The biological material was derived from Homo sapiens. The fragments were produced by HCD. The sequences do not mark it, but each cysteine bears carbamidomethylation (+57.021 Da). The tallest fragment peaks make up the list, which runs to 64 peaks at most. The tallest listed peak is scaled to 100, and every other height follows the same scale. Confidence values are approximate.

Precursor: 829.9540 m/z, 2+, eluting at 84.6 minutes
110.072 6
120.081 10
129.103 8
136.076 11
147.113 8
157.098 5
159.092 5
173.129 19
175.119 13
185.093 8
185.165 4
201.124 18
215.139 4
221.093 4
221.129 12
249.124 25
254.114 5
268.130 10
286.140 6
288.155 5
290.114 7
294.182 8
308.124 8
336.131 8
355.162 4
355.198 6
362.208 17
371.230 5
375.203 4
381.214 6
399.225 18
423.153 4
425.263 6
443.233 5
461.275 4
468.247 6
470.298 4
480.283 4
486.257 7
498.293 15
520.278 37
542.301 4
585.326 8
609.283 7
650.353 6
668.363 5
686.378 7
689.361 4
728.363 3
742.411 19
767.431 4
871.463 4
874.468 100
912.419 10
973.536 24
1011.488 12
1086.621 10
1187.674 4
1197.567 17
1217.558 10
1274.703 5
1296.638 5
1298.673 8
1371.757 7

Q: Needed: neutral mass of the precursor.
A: Evaluating 2 × (m/z − 1.00728) gives 1657.893 Da.

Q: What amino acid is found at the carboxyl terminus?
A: Lysine, symbol K.

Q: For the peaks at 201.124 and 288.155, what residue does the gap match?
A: Observed 87.031, residue mass 87.032, matched to serine (S).

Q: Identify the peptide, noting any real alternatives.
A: SLSPSTLVPSGLPEFK
Posterior probability: 99%

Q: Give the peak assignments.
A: 120.081 immonium F, 129.103 y1-18, 147.113 y1, 157.098 SP-28 internal, 173.129 a2, 185.093 SP internal, 201.124 b2, 215.139 TL internal, 268.130 PST-18 internal, 286.140 PST internal, 288.155 b3, 294.182 y2, 355.198 PSGL internal, 399.225 PSTL internal, 498.293 PSTLV internal, 520.278 y4, 668.363 b7-18, 686.378 b7, 767.431 b8-18, 874.468 y8, 973.536 y9, 1086.621 y10, 1187.674 y11, 1274.703 y12, 1371.757 y13

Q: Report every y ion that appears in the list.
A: y1, y2, y4, y8, y9, y10, y11, y12 and y13.

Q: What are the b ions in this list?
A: b2, b3 and b7.